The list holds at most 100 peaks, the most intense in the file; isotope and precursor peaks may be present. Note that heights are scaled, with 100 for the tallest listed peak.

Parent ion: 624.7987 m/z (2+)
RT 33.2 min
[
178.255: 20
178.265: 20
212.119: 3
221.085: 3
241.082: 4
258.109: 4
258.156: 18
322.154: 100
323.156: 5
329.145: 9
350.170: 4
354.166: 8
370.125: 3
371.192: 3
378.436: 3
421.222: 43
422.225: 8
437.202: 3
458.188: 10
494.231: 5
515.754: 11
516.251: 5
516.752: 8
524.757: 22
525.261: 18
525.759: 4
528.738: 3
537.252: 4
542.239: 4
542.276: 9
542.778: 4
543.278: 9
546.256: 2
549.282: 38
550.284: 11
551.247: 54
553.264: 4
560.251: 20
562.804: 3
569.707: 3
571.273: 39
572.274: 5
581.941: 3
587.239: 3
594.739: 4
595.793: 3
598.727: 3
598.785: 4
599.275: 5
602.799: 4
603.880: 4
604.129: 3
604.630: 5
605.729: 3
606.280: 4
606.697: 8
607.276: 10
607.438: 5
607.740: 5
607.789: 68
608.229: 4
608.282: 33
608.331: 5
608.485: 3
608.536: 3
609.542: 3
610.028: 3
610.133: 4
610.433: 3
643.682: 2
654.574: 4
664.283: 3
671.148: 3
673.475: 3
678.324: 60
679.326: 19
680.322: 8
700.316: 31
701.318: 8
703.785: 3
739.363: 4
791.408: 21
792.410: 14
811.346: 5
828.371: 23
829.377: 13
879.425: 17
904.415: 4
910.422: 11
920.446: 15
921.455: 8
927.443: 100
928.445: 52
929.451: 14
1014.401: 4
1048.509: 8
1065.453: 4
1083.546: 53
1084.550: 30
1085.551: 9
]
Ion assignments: 322.15 (y2) | 421.22 (y3) | 549.28 (y4) | 678.32 (y5) | 791.41 (y6) | 920.45 (y7) | 1048.51 (y8) | 524.76 (y8++) | 329.15 (b3) | 458.19 (b4) | 571.27 (b5) | 700.32 (b6) | 828.37 (b7) | 927.44 (b8) | 1083.55 (b9) | 542.28 (b9++) | 258.16 (y2-CH4SO) | 515.75 (y8-H2O++) | 553.26 (b5-H2O) | 811.35 (b7-NH3) | 910.42 (b8-NH3) | 543.28 (a5) | 258.11 (int(EQ)) | 371.19 (int(QEL)) | 323.16 (y2 M+1) | 422.23 (y3 M+1) | 516.25 (y8-H2O++ M+1) | 525.26 (y8++ M+1) | 525.76 (y8++ M+2) | 542.78 (b9++ M+1) | 550.28 (y4 M+1) | 572.27 (b5 M+1) | 679.33 (y5 M+1) | 701.32 (b6 M+1) | 792.41 (y6 M+1) | 829.38 (b7 M+1) | 921.46 (y7 M+1) | 928.45 (b8 M+1) | 929.45 (b8 M+2) | 1084.55 (b9 M+1) | 1085.55 (b9 M+2)
Candidate peptides:
#1 AEQELEQVRM[+15.9949]	confident, 99%
Calculated monoisotopic mass: 1247.5816 Da; Precursor mass error: +1.0 ppm; Share of listed intensity explained: 67%; Cleavages seen: 8 of 9; Protein match: Stromal interaction molecule 2 (STIM2, Q9P246); Location: 321-330; Residues the ladder does not order: A1-E2

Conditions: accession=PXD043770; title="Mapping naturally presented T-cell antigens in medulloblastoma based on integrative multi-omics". The sample derives from Homo sapiens. Conditions of this sample: material: brain tumor tissue; clinical group: medulloblastoma; extract: HLA class I immunoprecipitation (W6/32). Keep in mind that nobody digested this sample with a protease before measuring it. Run on Orbitrap Fusion Lumos, fragmented with CID.